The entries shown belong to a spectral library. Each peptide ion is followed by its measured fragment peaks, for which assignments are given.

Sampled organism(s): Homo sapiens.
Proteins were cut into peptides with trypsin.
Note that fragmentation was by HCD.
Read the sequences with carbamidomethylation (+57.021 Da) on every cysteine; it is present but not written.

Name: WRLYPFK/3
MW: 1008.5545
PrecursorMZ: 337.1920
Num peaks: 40
120.082 77 imm. F
125.061 82
129.103 273 y1-H2O
130.066 135
130.087 215 y1-NH3
132.081 255
136.076 951 imm. Y
144.082 77
147.113 348 y1
159.093 147 imm. W
170.061 999
196.121 207 y3(2+)
217.135 481 int(PF-CO)
245.130 228 int(PF)
249.148 123
276.171 82 y2-H2O
277.142 109
287.221 85
287.661 543
294.182 459 y2
296.175 183
301.145 89
303.124 117
319.153 158
326.163 350 b2-NH3
342.226 89
343.189 590 b2
391.235 769 y3
405.262 234
412.246 328 y6(2+)
428.277 191 a3
433.258 254 int(RLY)
439.749 82
448.270 48
456.274 371 b3
591.345 93 a4
602.312 113 b4-NH3
619.341 135 b4
649.389 95
677.378 149
Confidence: very strong

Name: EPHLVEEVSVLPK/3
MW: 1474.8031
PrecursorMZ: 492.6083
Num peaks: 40
102.055 256 a1
110.072 140 imm. H
120.081 116
122.082 40
129.102 225 y1-H2O
130.050 47
130.086 83 y1-NH3
147.113 217 y1
159.113 146 int(VS-CO)
183.113 36
185.165 29
187.108 121 int(VS)
191.080 37
201.124 28
226.154 154 y2-H2O
235.118 40 int(PH)
241.082 93
244.165 999 y2
251.150 102 int(HL)
265.658 127
346.150 230 b3-H2O
350.219 36 int(HLV)
357.249 260 y3
364.160 27 b3
431.239 177
441.254 28
456.317 49 y4
459.234 299 b4-H2O
530.308 41
543.350 534 y5
558.305 299 b5-H2O
608.304 31
630.344 30
642.415 49 y6
687.345 174 b6-H2O
705.352 93 b6
771.460 78 y7
816.386 180 b7-H2O
834.393 118 b7
972.133 103
Confidence: very strong